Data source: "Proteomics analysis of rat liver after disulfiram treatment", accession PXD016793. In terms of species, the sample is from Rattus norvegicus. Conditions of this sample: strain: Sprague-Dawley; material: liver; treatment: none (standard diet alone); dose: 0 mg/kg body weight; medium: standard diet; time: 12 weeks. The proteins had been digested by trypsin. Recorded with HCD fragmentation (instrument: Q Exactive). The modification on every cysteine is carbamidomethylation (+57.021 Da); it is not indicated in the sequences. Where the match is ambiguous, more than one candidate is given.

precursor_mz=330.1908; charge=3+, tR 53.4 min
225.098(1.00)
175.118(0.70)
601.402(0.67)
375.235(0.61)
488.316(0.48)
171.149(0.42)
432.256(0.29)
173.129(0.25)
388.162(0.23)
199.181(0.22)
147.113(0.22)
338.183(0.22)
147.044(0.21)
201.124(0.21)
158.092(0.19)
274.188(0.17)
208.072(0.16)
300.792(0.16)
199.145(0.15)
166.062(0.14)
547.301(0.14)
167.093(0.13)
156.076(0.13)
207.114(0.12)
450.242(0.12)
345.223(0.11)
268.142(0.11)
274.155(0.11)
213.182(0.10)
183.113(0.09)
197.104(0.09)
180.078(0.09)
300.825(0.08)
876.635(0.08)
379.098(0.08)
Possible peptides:
1. YSHLLTVR (99%)
PTMs: none; Chemical formula: C45H73N13O12; Matched intensity: 40%; Bonds covered: 5 of 7; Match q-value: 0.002; Protein match: N-fatty-acyl-amino acid synthase/hydrolase PM20D1 (Pm20d1, A6IC31); Organism: Rattus norvegicus; Neutral mass: 987.551 Da
Ion assignments:
mz,ion
175.118,y1
274.188,y2
375.235,y3
488.316,y4
601.402,y5
388.162,b3
158.092,y1-NH3
338.183,internal-SHL